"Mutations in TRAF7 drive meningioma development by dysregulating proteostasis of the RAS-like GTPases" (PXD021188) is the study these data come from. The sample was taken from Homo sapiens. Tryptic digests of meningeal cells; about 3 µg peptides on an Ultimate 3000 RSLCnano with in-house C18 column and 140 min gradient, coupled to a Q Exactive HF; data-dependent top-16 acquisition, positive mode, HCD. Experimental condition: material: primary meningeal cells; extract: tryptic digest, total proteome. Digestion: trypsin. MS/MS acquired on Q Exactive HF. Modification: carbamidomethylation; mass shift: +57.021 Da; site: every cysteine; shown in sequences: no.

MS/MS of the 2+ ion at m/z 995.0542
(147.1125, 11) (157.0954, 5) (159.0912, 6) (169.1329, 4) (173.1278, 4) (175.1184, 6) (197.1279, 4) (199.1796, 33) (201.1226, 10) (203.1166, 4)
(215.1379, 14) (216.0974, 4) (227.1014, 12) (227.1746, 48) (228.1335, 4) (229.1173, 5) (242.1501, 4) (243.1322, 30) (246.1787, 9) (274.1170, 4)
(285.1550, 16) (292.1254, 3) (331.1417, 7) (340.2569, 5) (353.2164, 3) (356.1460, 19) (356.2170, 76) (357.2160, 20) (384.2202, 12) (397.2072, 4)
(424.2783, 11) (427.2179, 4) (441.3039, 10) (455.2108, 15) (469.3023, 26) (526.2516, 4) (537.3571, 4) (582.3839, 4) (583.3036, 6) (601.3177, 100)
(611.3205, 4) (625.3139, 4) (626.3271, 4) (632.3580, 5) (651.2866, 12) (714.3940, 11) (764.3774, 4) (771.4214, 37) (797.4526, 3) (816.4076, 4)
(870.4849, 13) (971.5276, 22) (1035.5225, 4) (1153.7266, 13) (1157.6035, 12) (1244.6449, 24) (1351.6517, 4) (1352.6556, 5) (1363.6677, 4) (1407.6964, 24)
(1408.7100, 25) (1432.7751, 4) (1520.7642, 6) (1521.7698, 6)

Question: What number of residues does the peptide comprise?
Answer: It contains 17 residues.

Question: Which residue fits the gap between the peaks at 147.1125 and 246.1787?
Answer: A gap of 99.0662 fits valine (V), residue mass 99.0684.

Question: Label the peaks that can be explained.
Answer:
  147.1125 y1+
  246.1787 y2+
  601.3177 y5+
  714.3940 y6+
  771.4214 y7+
  870.4849 y8+
  971.5276 y9+
  1157.6035 y10+
  1244.6449 y11+
  1407.6964 y12+
  1520.7642 y13+
  227.1746 b2+
  356.2170 b3+
  469.3023 b4+
  582.3839 b5+
  357.2160 y3-H2O+
  583.3036 y5-H2O+
  199.1796 a2+
  441.3039 a4+
  157.0954 internal VG
  173.1278 internal TV-CO
  201.1226 internal TV
  215.1379 internal LE-CO
  227.1014 internal PE
  229.1173 internal EV
  243.1322 internal LE
  274.1170 internal SW
  356.1460 internal PEE
  397.2072 internal GLPE
  455.2108 internal PEEV
  159.0912 W immonium
  1408.7100 y12+ M+1
  1521.7698 y13+ M+1

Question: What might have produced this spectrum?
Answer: ILELLYSWTVGLPEEVK, high